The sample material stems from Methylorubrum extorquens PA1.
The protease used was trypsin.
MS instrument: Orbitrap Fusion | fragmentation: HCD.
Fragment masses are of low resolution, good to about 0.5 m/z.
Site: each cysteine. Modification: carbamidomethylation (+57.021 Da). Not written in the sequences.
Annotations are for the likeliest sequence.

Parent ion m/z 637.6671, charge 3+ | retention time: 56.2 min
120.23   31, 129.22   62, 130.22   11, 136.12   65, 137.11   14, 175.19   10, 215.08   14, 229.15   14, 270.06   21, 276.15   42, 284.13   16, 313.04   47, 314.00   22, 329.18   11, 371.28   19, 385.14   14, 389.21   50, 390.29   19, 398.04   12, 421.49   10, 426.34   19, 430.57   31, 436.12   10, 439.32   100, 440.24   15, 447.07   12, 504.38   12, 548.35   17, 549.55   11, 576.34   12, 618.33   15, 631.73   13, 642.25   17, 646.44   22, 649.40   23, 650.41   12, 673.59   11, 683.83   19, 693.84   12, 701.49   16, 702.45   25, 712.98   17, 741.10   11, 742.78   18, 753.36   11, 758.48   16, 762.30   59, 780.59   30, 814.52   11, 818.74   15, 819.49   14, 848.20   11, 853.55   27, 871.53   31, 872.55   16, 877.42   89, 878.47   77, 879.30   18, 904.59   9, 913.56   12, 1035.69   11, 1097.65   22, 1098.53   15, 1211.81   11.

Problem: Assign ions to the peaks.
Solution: 284.13 is y2; 385.14 is y3; 548.35 is y4; 649.40 is y5; 877.42 is y7; 439.32 is y7²⁺; 1097.65 is y9; 447.07 is y12³⁺; 762.30 is y14²⁺; 818.74 is y15²⁺; 276.15 is b2; 389.21 is b3; 701.49 is b7; 871.53 is b9; 129.22 is y1-H2O; 371.28 is b3-H2O; 853.55 is b9-H2O; 814.52 is b8 or b15²⁺; 120.23 is imm. F; 136.12 is imm. Y; 650.41 is y5 M+1; 872.55 is b9 M+1; 1098.53 is y9 M+1

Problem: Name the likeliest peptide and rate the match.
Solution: FKIPSGAIGYPMTYTHK 0.99

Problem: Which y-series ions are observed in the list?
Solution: y2, y3, y4, y5, y7, y9, y12, y14 and y15.

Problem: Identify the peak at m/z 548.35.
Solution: Peak at m/z 548.35, assigned y4: the last 4 residues (YTHK), charge 1+.

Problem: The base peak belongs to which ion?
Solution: Ion y7²⁺ is the peak at m/z 439.32: the last 7 residues (PMTYTHK), charge 2+.

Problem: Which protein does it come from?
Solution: Methanol dehydrogenase, alpha subunit (mxaF, A0A1P8QPB7), residues 537 to 553; number of other genes with the same peptide: 1.